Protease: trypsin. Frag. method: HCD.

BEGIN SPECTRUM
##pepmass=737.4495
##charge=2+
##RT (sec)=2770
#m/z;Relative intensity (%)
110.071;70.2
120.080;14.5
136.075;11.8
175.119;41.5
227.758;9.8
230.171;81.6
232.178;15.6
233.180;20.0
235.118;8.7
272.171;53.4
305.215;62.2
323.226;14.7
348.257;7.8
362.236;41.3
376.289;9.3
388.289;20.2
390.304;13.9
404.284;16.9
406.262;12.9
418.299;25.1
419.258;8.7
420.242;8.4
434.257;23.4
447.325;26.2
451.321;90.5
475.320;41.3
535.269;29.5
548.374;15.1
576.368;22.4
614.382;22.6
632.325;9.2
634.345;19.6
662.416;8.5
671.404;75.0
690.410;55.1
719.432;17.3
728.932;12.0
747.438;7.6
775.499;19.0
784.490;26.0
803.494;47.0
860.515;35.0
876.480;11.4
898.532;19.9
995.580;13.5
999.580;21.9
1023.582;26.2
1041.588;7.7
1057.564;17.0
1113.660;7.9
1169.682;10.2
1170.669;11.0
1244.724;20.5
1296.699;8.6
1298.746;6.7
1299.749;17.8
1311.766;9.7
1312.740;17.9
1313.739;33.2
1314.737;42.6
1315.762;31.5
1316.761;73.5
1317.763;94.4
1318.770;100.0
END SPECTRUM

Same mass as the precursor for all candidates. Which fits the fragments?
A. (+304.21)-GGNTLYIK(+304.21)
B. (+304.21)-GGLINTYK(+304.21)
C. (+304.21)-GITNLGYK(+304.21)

Option C, (+304.21)-GITNLGYK(+304.21). How many b and y ions does each candidate match? 6 for A, 6 for B and 13 for C.

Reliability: 0.99
Peak labels: 136.08 -> immonium Y, 305.22 -> whole tag, 362.24 -> b1+, 447.33 -> a2+, 451.32 -> y1+, 475.32 -> b2+, 548.37 -> a3+, 576.37 -> b3+, 614.38 -> y2+, 662.42 -> a4+, 671.40 -> y3+, 690.41 -> b4+, 728.93 -> parent-NH3++, 775.50 -> a5+, 784.49 -> y4+, 803.49 -> b5+, 860.52 -> b6+, 898.53 -> y5+, 995.58 -> a7+, 999.58 -> y6+, 1023.58 -> b7+